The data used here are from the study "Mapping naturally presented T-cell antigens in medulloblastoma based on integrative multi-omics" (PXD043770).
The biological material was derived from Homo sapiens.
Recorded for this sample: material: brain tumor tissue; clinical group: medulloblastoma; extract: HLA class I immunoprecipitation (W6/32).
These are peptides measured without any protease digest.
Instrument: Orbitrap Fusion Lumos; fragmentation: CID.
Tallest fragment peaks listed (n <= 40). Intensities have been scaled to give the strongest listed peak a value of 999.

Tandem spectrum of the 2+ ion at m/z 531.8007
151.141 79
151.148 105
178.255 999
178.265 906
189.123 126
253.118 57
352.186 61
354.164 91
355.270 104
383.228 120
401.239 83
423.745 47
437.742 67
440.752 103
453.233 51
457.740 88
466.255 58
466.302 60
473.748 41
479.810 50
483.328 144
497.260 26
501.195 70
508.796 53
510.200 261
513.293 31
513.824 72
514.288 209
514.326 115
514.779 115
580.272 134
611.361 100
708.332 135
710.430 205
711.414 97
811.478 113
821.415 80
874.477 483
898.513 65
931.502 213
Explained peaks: 189.123 -> y2 | 352.186 -> y3 | 580.272 -> y5 | 708.332 -> y6 | 821.415 -> y7 | 355.270 -> b3 | 483.328 -> b4 | 711.414 -> b6 | 874.477 -> b7 | 437.742 -> b7^2 | 931.502 -> b8 | 466.255 -> b8^2 | 466.302 -> b4-17 | 457.740 -> b8-17^2
Peptide call: KLLQNNYGL (very strong)
Mods: none | Molecular formula: C48H79N13O14 | Intensity explained: 31% | Bond coverage: 6 of 8 | Source protein: Regulator of G-protein signaling 5 (RGS5, O15539) | Organism: Homo sapiens | Observed mass: 1061.587 Da | Residues whose order the peaks leave open: K1-L2
Likely co-fragmented peptide: RIQNVVTSF (2+, m/z 532.30): 253.118 -> y2 | 354.164 -> y3 | 453.233 -> y4 | 611.361 -> b5 | 710.430 -> b6 | 811.478 -> b7 | 898.513 -> b8